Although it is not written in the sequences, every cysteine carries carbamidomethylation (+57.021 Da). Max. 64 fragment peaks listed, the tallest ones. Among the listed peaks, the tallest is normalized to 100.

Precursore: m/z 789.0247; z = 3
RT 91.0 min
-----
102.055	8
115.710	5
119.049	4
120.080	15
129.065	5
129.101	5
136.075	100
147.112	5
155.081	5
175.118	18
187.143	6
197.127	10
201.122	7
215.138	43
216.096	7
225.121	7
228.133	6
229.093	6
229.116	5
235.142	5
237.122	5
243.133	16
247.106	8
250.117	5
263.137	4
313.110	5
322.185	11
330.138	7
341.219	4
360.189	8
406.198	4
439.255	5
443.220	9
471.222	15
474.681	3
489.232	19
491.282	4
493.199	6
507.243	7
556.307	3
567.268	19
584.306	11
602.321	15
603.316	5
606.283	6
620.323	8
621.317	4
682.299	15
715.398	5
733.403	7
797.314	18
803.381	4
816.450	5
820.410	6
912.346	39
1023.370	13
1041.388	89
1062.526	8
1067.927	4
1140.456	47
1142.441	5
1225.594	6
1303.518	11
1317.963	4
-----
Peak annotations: {"102.055": "a1", "120.080": "F immonium", "136.075": "Y immonium", "175.118": "y1", "201.122": "VE-CO internal", "215.138": "a2", "216.096": "TN internal", "225.121": "b2-H2O", "229.093": "NN internal", "229.116": "VE internal", "235.142": "YV-CO internal", "243.133": "b2", "263.137": "YV internal", "322.185": "y2", "330.138": "TNN internal", "406.198": "b3", "443.220": "LTNN internal", "489.232": "b4-H2O", "491.282": "IYTL internal", "493.199": "TNNY internal", "507.243": "b4", "567.268": "y4", "602.321": "b5-H2O", "620.323": "b5", "682.299": "y5", "715.398": "b6-H2O", "733.403": "b6", "797.314": "y6", "816.450": "b7-H2O", "912.346": "y7", "1023.370": "y8-H2O", "1041.388": "y8", "1140.456": "y9", "1225.594": "b10", "1303.518": "y10"}
Best hit: EIYTLLTNNYVEDDDNMFR
Probability: 0.99
Not ruled out: none in contention
Monoisotopic mass: 2364.0580 Da; Precursor mass error: -2.4 ppm; Bond coverage: 14 of 18; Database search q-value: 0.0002; Protein: Glycylpeptide N-tetradecanoyltransferase (AXG93_1774s1220, A0A176W3D7); Stretches of unproven order: E1-I2, T7-N9, N16-M17

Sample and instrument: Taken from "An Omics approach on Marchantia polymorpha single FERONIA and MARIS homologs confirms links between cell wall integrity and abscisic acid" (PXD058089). The sample was sourced from Marchantia polymorpha. Recorded for this sample: run type: fraction series; material: thallus with rhizoids; pooled conditions: Tak-1, Tak-2, Mpfer-1, Mpmri-1; extract: strong cation exchange fractionation; fraction: SCX fraction 6. Digested with trypsin. The peptide ions were fragmented by HCD; the mass spectrometer was Q Exactive Plus.